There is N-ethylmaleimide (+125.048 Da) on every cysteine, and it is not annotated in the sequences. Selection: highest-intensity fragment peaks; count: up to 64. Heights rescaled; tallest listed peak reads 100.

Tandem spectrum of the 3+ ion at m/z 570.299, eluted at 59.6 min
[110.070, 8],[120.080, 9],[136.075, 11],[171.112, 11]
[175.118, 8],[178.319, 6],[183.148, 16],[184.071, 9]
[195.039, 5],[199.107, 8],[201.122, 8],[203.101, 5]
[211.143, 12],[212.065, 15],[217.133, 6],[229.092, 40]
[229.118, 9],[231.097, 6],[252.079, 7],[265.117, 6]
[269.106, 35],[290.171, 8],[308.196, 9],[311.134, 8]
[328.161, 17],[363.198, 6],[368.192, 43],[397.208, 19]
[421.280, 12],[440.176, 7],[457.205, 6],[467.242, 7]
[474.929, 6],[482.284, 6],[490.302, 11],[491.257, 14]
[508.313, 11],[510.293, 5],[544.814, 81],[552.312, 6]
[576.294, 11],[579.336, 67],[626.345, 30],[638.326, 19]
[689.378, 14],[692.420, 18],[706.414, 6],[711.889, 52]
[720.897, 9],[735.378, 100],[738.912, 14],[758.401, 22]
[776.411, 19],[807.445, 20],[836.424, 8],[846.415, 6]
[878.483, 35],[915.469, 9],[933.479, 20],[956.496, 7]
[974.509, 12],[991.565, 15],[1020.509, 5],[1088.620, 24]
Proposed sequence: MHPPILSPTPFQTSR (near certain)
Modified residues: none; Monoisotopic mass: 1707.8767 Da; Share of listed intensity explained: 49%; Backbone bonds with an ion: 10 of 14; Organism: Rhodotorula toruloides; Residues the ladder does not order: M1-H2, P3-I5, T13-S14
What each peak is: 735.378 [y(6)] | 711.889 [y(13)-H2O++] | 368.192 [y(6)++] | 269.106 [b(2)] | 758.401 [b(7)-H2O] | 933.479 [y(8)] | 776.411 [b(7)] | 638.326 [y(5)] | 183.148 [int PI-CO] | 689.378 [b(6)] | 491.257 [y(4)] | 974.509 [b(9)] | 421.280 [int PPIL] | 211.143 [int PI] | 508.313 [int PPILS] | 576.294 [b(5)] | 171.112 [int PT-CO] | 915.469 [y(8)-H2O] | 120.080 [immonium F] | 308.196 [int PPI] | 720.897 [y(13)++] | 201.122 [int LS] | 836.424 [y(7)] | 110.070 [immonium H] | 199.107 [int PT] | 175.118 [y(1)] | 467.242 [y(8)++] | 956.496 [b(9)-H2O] | 363.198 [y(3)] | 1020.509 [y(9)]
Looks chimeric with: NNVEYPLADIPHAVR (3+, m/z 569.96): 229.092 [b(2)] | 328.161 [b(3)] | 457.205 [b(4)] | 482.284 [y(4)] | 579.336 [y(5)] | 692.420 [y(6)] | 807.445 [y(7)] | 878.483 [y(8)] | 991.565 [y(9)] | 1088.620 [y(10)]

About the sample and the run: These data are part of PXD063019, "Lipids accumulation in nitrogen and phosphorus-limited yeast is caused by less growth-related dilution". The study's record names Yarrowia lipolytica and Rhodotorula toruloides. Sample details: strain: IFO0880; material: cells; method: label-free data-dependent acquisition, Orbitrap Fusion Lumos. Proteins were proteolysed with trypsin. Fragmentation by HCD.